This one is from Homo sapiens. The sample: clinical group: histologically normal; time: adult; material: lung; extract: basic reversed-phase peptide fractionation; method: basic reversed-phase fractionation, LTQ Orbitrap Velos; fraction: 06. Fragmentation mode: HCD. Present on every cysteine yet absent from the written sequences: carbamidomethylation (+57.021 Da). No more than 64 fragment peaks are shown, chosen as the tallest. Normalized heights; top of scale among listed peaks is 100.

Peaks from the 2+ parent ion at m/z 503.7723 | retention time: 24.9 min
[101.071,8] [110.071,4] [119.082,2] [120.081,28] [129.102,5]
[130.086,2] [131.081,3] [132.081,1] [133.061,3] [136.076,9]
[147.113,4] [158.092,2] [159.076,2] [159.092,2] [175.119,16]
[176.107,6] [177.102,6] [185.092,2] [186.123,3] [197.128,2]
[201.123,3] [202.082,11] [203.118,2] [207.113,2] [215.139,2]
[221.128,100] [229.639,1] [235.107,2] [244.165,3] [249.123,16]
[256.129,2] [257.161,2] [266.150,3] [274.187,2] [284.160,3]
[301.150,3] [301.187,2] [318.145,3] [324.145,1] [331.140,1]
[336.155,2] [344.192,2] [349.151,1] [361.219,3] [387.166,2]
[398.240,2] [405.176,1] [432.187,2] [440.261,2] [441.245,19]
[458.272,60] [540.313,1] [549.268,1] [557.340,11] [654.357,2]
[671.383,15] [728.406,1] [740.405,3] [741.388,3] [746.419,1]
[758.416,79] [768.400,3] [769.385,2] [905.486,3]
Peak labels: F immonium at 120.081 | y1-NH3 at 158.092 | y1 at 175.119 | PS internal at 185.092 | VP internal at 197.128 | SN internal at 202.082 | FS-CO internal at 207.113 | a2 at 221.128 | y4^2 at 229.639 | FS internal at 235.107 | b2 at 249.123 | y2-NH3 at 257.161 | VPS-H2O internal at 266.150 | y2 at 274.187 | VPS internal at 284.160 | SNV internal at 301.150 | b3-H2O at 318.145 | FSN-H2O internal at 331.140 | b3 at 336.155 | y3-NH3 at 344.192 | FSN internal at 349.151 | y3 at 361.219 | b4-H2O at 432.187 | y4-H2O at 440.261 | y4-NH3 at 441.245 | y4 at 458.272 | y5-NH3 at 540.313 | b5 at 549.268 | y5 at 557.340 | y6-NH3 at 654.357 | y6 at 671.383 | y7-H2O at 740.405 | y7-NH3 at 741.388 | y7 at 758.416 | y8 at 905.486
Call: TFSNVPSVR [0.99]
Mods: none
Calculated mass: 1005.5243 Da
Backbone bonds with an ion: 8 of 8
Taxon: Homo sapiens
Measured neutral mass: 1005.530 Da